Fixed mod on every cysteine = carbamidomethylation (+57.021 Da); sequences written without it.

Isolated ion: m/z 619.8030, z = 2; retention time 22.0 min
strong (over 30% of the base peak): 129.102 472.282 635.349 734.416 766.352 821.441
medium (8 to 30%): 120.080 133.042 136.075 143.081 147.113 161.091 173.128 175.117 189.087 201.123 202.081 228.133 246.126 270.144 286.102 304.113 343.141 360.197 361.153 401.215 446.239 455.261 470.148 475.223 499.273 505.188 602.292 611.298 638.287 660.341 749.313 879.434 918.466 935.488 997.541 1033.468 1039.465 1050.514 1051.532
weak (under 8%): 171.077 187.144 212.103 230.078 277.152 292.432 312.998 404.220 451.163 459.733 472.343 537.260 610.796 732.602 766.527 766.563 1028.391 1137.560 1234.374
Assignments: 175.12: y1; 472.28: y4; 635.35: y5; 734.42: y6; 821.44: y7; 935.49: y8; 1050.51: y9; 1137.56: y10; 189.09: b2; 304.11: b3; 505.19: b5; 455.26: y4-NH3; 918.47: y8-NH3; 459.73: y8-NH3²⁺; 171.08: b2-H2O; 286.10: b3-H2O; 749.31: b7-H2O; 161.09: a2; 610.80: prec-H2O²⁺; 611.30: prec-NH3²⁺; 173.13: int(TV-CO); 201.12: int(TV); 202.08: int(NS); 230.08: int(DN); 136.08: imm. Y
Leading candidate: TSDNSVYPTVR (99%)
Elemental formula: C52H83N15O20; Intensity explained: 50%; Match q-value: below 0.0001; Source protein: Basement membrane proteoglycan (unc-52, Q06561); Taxon: Caenorhabditis elegans; Order not fixed by the main ion series: P8-V10

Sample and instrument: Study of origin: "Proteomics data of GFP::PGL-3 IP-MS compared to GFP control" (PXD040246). In terms of species, the sample is from Caenorhabditis elegans. Peptides were produced with trypsin as the protease. Spectra were recorded on Orbitrap Exploris 480 using HCD fragmentation.